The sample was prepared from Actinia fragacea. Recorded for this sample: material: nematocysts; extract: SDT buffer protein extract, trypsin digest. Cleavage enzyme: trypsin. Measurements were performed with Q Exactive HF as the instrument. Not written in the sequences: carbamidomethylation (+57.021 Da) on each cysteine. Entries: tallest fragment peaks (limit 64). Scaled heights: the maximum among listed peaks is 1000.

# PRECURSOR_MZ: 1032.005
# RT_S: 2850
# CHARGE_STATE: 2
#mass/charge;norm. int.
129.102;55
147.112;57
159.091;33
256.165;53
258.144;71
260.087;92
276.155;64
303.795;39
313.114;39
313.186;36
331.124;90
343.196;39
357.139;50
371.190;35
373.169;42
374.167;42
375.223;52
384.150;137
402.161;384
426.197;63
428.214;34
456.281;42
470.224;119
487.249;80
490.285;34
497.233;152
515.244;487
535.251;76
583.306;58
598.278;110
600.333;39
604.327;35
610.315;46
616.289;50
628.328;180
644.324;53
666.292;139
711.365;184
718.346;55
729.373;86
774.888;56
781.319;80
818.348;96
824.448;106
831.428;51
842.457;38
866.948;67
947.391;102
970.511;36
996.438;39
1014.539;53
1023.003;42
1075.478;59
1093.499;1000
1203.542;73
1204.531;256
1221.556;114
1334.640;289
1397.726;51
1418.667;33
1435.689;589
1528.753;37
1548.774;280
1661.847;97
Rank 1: unassigned